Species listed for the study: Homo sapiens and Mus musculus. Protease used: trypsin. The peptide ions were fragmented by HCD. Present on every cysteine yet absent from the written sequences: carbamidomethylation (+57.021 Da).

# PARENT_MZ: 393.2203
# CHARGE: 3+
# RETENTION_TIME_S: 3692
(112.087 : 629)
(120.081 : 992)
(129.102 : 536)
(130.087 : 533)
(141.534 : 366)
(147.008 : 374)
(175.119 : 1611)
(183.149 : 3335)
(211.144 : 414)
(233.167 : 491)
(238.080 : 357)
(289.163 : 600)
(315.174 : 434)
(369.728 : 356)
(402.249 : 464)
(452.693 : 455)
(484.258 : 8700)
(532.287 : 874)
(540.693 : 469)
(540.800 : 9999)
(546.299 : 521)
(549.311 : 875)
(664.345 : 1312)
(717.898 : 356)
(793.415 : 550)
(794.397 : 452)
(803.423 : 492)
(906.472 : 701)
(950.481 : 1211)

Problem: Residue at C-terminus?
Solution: R (arginine).

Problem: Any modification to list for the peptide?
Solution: No, there is none to report.

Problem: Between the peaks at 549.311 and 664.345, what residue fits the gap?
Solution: Taking the difference yields 115.034, in agreement with aspartate (D), residue mass 115.027.

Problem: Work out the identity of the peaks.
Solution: 175.119 y1 +R, 289.163 y2 +N, 402.249 y3 +L, 549.311 y4 +F, 664.345 y5 +D, 484.258 y7^2 +FR, 540.800 y8^2 +I, 211.144 b2 +PI, 315.174 b5^2 +FRD, 532.287 y4-NH3, 803.423 y6-NH3, 950.481 y7-NH3, 183.149 a2, 112.087 Imm-R-NH3, 120.081 Imm-F

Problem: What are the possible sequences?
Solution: PIFRDFLNR, probability 99%